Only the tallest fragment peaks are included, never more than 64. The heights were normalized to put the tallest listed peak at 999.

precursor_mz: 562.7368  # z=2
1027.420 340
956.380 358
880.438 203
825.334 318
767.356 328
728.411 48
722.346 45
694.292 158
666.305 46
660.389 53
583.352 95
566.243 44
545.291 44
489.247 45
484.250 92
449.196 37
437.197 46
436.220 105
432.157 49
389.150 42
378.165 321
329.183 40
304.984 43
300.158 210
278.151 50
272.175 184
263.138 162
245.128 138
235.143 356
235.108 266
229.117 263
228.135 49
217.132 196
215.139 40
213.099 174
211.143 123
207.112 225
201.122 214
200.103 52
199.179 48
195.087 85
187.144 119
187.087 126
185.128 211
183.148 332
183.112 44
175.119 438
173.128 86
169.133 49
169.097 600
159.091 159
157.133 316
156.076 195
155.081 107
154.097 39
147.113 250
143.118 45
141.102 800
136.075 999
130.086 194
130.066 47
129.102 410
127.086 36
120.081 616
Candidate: PAMMQEMMR [99%]
Formula: C44H77N13O13S4
Error: -5.0 ppm
Share of listed intensity explained: 26%
Bond coverage: 7 of 8
Precursor neutral mass: 1123.459 Da
Termini: one end was not made by the enzyme
Annotated peaks:
  141.102 a2
  169.097 b2
  175.119 y1
  389.150 MQE internal
  437.197 y3
  566.243 y4
  694.292 y5
  825.334 y6
  956.380 y7
  1027.420 y8

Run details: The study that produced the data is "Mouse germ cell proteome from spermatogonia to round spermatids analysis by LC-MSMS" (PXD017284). Biological source: Mus musculus. Sample details: material: male germ cells; fraction: fraction 3. The sample was digested using trypsin. Note that the data were acquired on Q Exactive HF with HCD fragmentation.